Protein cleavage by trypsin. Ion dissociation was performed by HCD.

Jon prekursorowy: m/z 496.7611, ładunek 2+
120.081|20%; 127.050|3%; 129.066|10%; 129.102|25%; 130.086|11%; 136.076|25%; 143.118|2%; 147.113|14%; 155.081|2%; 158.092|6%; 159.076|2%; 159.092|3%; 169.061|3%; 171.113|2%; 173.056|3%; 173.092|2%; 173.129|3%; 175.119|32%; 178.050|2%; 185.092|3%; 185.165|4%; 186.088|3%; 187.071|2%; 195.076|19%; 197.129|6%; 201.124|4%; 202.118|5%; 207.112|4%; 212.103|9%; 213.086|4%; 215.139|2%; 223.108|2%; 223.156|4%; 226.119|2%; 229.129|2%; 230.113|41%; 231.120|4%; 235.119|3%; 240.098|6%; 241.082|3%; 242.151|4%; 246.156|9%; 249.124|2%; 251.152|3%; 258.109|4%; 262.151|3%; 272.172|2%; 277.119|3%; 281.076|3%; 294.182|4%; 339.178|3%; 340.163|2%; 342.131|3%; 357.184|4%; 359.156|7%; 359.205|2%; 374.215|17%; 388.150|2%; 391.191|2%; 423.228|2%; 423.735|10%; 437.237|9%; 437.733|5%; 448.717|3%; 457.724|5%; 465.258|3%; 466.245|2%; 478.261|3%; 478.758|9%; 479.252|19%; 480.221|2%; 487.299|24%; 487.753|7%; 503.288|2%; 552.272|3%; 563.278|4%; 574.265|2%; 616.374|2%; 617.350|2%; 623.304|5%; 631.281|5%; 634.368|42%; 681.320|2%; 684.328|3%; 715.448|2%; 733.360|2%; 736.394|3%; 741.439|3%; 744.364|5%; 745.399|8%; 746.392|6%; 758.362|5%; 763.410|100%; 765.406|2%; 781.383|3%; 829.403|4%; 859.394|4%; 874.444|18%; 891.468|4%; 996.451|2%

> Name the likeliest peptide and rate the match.
TQEFLQAR - 99%

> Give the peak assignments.
imm. F at 120.081 | y1-NH3 at 158.092 | y1 at 175.119 | a2 at 202.118 | b2-H2O at 212.103 | b2-NH3 at 213.086 | y2-NH3 at 229.129 | b2 at 230.113 | b2 isotope at 231.120 | QE-H2O internal at 240.098 | LQ internal at 242.151 | y2 at 246.156 | EF-CO internal at 249.124 | QE internal at 258.109 | EF internal at 277.119 | b3-NH3 at 342.131 | y3-NH3 at 357.184 | b3 at 359.156 | y3 at 374.215 | y7-H2O++ at 437.237 | y4 at 487.299 | precursor-H2O++ at 487.753 | y5 at 634.368 | y6-H2O at 745.399 | y6 at 763.410 | y7-NH3 at 874.444 | y7 at 891.468